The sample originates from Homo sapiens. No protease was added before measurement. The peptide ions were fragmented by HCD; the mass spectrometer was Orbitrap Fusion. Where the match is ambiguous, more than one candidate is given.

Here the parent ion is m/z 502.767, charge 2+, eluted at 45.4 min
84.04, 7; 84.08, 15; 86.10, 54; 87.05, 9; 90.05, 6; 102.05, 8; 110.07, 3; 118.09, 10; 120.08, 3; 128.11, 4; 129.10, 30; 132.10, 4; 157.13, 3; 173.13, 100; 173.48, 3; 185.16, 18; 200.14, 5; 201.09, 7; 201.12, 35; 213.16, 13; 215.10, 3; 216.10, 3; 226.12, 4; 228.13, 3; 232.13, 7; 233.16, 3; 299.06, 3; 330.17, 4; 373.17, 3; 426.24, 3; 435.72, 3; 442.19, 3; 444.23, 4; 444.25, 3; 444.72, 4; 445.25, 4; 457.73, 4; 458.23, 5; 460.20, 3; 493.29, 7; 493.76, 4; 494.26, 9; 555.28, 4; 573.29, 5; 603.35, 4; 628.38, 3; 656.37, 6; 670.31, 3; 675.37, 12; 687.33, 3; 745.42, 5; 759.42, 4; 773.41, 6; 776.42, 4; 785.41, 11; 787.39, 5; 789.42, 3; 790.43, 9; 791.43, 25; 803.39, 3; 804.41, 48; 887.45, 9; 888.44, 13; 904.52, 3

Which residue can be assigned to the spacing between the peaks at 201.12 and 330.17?
The interval measures 129.05 and matches glutamate (E), residue mass 129.04.

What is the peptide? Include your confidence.
SLEDKSLNV, very strong, 99%

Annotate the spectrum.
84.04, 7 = imm E-H2O; 84.08, 15 = imm K-NH3; 86.10, 54 = imm L/I; 87.05, 9 = imm N; 90.05, 6 = n/a; 102.05, 8 = imm E; 110.07, 3 = n/a; 118.09, 10 = y1; 120.08, 3 = n/a; 128.11, 4 = n/a; 129.10, 30 = n/a; 132.10, 4 = n/a; 157.13, 3 = n/a; 173.13, 100 = a2; 173.48, 3 = n/a; 185.16, 18 = n/a; 200.14, 5 = int(LN-CO); 201.09, 7 = n/a; 201.12, 35 = b2; 213.16, 13 = n/a; 215.10, 3 = y2-NH3; 216.10, 3 = n/a; 226.12, 4 = n/a; 228.13, 3 = int(LN); 232.13, 7 = y2; 233.16, 3 = n/a; 299.06, 3 = n/a; 330.17, 4 = b3; 373.17, 3 = int(EDK); 426.24, 3 = n/a; 435.72, 3 = b8-NH3^2+; 442.19, 3 = n/a; 444.23, 4 = b8^2+; 444.25, 3 = int(DKSL); 444.72, 4 = b8^2+ isotope; 445.25, 4 = n/a; 457.73, 4 = n/a; 458.23, 5 = n/a; 460.20, 3 = int(EDKS); 493.29, 7 = n/a; 493.76, 4 = parent-H2O^2+; 494.26, 9 = parent-NH3^2+; 555.28, 4 = b5-H2O; 573.29, 5 = b5; 603.35, 4 = n/a; 628.38, 3 = n/a; 656.37, 6 = n/a; 670.31, 3 = n/a; 675.37, 12 = y6; 687.33, 3 = n/a; 745.42, 5 = n/a; 759.42, 4 = n/a; 773.41, 6 = b7; 776.42, 4 = n/a; 785.41, 11 = n/a; 787.39, 5 = n/a; 789.42, 3 = n/a; 790.43, 9 = n/a; 791.43, 25 = n/a; 803.39, 3 = n/a; 804.41, 48 = y7; 887.45, 9 = b8; 888.44, 13 = n/a; 904.52, 3 = n/a

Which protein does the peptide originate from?
HEAT repeat-containing protein 6 (HEATR6, Q6AI08), residues 864 to 872.

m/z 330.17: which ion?
Assignment for m/z 330.17: b3, i.e. the first 3 residues (SLE), charge 1+.